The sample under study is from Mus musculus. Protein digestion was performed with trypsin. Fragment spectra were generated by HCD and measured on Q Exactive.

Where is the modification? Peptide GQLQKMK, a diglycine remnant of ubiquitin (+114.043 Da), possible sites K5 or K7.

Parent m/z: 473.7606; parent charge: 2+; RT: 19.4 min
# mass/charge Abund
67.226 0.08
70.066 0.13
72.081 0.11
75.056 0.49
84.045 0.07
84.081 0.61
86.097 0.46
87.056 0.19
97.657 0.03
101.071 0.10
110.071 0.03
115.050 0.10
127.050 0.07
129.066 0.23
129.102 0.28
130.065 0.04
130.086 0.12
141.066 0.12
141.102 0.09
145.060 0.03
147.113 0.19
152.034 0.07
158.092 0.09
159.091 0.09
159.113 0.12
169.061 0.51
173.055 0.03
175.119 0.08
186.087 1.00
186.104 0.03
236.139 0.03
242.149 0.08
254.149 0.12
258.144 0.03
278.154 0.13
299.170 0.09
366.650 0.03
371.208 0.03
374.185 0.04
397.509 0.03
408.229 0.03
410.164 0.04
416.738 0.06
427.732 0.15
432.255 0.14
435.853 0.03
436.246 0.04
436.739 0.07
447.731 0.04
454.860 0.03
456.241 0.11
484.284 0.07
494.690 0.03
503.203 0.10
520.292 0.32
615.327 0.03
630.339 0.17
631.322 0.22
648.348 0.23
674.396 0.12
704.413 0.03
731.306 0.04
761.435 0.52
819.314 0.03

Modified at K5: GQLQK[GG]MK. Take y1+ at 147.113 and y2+ at 278.154: this evidence fits K5 and not K7.

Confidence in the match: firm
Interpreted peaks: 84.05 is imm Q-NH3 | 84.08 is imm K-NH3 | 86.10 is imm L/I | 101.07 is imm Q | 129.10 is y1-H2O+ | 130.09 is y1-NH3+ | 147.11 is y1+ | 158.09 is a2+ | 169.06 is b2-NH3+ | 186.09 is b2+ | 242.15 is internal-QL | 278.15 is y2+ | 299.17 is b3+ | 374.19 is internal-K[GG]M | 436.74 is y6-NH3++ | 484.28 is internal-LQK[GG] | 520.29 is y3+ | 615.33 is internal-LQK[GG]M | 630.34 is y4-H2O+ | 631.32 is y4-NH3+ | 648.35 is y4+ | 761.44 is y5+